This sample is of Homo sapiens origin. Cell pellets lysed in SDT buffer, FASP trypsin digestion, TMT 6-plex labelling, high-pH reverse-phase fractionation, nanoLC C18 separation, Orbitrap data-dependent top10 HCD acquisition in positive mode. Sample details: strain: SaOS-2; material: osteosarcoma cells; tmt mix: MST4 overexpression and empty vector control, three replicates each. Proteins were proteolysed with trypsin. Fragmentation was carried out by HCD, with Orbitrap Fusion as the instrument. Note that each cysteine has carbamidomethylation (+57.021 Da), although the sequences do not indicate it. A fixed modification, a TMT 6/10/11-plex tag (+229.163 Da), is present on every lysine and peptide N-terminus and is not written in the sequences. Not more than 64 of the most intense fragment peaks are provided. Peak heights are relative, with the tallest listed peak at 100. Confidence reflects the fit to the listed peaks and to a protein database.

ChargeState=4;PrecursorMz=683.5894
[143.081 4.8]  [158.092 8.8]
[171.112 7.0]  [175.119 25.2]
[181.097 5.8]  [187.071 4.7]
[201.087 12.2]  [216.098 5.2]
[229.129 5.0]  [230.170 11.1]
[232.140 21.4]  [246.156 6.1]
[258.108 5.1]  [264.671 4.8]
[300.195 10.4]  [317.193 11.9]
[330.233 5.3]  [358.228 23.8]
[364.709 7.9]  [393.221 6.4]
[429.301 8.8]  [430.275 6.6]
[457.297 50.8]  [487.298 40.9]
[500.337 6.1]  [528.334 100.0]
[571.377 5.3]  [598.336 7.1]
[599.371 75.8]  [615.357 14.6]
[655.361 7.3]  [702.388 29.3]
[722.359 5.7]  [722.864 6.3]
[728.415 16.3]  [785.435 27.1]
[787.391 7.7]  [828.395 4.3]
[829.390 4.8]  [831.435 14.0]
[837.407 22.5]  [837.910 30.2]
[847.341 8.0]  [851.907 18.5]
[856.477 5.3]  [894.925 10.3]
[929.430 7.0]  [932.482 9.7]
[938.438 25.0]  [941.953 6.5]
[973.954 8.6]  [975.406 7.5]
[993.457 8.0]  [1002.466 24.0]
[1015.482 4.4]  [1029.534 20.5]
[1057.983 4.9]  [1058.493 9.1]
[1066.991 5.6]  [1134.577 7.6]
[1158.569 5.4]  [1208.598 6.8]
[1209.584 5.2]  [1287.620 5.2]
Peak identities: 143.081 int. AA, 158.092 y1-NH3, 171.112 int. AV, 175.119 y1, 187.071 int. EG, 201.087 int. AE, 216.098 int. SQ, 229.129 y2-NH3, 230.170 cleaved tag, 246.156 y2, 258.108 int. AEG, 317.193 y3, 330.233 a2, 358.228 b2, 429.301 a3, 430.275 y4, 457.297 b3, 487.298 y5, 500.337 a4, 528.334 b4, 571.377 a5, 598.336 y6-NH3, 599.371 b5, 615.357 y6, 702.388 y7, 722.359 y13^2, 722.864 b13^2, 728.415 b6, 785.435 b7, 787.391 b14^2, 828.395 y15-H2O^2, 831.435 y8, 837.407 y15^2, 837.910 y15^2 iso1, 851.907 b15^2, 856.477 b8, 894.925 y16^2, 929.430 y17-H2O^2, 932.482 y9, 938.438 y17^2, 941.953 b17-H2O^2, 973.954 y18^2, 993.457 y19-H2O^2, 1002.466 y19^2, 1015.482 b18^2, 1029.534 y10, 1057.983 y20-H2O^2, 1058.493 y20-H2O^2 iso1, 1066.991 y20^2, 1158.569 y11, 1287.620 y12
Best candidate: GAVAAEGASDTEREEPTESQGLAAR (confidence 99%)
Elemental formula: C108[13C]4H184N33[15N]O45 | Error: +0.9 ppm | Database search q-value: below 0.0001